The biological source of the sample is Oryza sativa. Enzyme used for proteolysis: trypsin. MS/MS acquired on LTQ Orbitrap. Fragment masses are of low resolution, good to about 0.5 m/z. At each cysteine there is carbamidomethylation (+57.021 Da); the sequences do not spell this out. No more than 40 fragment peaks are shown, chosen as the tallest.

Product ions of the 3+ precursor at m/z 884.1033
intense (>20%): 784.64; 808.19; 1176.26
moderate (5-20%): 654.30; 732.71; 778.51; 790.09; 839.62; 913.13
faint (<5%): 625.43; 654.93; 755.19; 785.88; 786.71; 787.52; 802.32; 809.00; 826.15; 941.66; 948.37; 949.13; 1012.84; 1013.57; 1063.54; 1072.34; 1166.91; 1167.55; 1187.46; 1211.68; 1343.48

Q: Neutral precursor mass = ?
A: The value is 2649.288 Da, the product of (m/z − 1.00728) and 3.

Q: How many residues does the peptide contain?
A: Residue count: 27.

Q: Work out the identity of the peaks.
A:
654.30	y15++
732.71	y16++
778.51	y24-H2O+++
784.64	y24+++
790.09	y17++
948.37	y20++
1012.84	y21++
1063.54	y22++
1176.26	y24++
1211.68	y25++
1343.48	b12

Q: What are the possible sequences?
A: DLAPQTEAFVDRPPTADGSGPPGGAVK
Reliability: 0.99
Also possible: none found